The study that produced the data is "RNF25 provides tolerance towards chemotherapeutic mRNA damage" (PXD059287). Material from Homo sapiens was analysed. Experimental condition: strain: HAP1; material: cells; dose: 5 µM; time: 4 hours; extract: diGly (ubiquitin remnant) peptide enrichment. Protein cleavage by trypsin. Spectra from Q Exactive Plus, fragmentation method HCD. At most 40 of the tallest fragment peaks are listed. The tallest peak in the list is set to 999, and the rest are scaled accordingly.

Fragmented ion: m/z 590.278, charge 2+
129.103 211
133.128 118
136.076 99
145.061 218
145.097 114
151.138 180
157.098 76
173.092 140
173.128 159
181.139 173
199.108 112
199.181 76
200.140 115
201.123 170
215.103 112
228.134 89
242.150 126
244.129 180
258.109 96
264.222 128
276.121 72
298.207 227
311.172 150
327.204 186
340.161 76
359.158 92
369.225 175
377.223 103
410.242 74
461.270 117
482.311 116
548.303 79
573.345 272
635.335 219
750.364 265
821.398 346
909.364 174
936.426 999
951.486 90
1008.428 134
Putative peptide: SGVDADSSYFK[Label:2H(4)]
Probability correct: 0.99
Elemental formula: C51H70[2H]4N12O20; Share of listed intensity explained: 53%; Backbone bonds with an ion: 9 of 10; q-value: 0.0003; Taxon: Homo sapiens; Precursor neutral mass: 1178.541 Da
Fragment matches: 151.138 -> y1+, 298.207 -> y2+, 461.270 -> y3+, 548.303 -> y4+, 635.335 -> y5+, 750.364 -> y6+, 821.398 -> y7+, 936.426 -> y8+, 145.061 -> b2+, 244.129 -> b3+, 359.158 -> b4+, 133.128 -> y1-H2O+, 129.103 -> GV-CO internal, 157.098 -> GV internal, 215.103 -> VD internal, 136.076 -> immonium Y